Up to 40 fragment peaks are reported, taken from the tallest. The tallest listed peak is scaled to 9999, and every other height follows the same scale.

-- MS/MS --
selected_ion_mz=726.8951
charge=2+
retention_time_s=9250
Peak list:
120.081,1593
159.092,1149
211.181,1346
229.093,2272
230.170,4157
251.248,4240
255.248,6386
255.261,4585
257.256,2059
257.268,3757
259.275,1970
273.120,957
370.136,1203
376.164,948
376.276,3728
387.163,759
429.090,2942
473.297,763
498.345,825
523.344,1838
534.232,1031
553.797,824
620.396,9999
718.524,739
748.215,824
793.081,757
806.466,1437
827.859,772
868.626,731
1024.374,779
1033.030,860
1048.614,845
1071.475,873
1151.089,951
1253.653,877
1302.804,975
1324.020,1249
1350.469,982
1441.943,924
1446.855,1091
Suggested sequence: SANNFLWPFK[+229.1629]
Probability: 0.99
Explained intensity: 36%
Cleavages seen: 6 of 9
From protein: Large ribosomal subunit protein uL30 (A0A3Q2CRE4)
Position in protein: 200-209
Precursor neutral mass: 1451.776 Da
Residues the ladder does not order: S1-N3, L6-W7
Peak annotations: imm F 120.081; imm W 159.092; intact tag 230.170; b3 273.120; b4-NH3 370.136; int. NNF 376.164; y1 376.276; b4 387.163; y2 523.344; b5 534.232; y3 620.396

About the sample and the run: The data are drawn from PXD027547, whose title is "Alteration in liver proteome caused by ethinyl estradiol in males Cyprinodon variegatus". The sample material stems from Cyprinodon variegatus. Experimental condition: run type: fraction series; material: liver; sex: male; TMT mix: 5 ethinyl estradiol 100 ng/L pools and 5 solvent control (DMSO) pools; time: 7 days exposure. The protease used was trypsin. The mass spectrometer used for acquisition was LTQ Orbitrap Elite.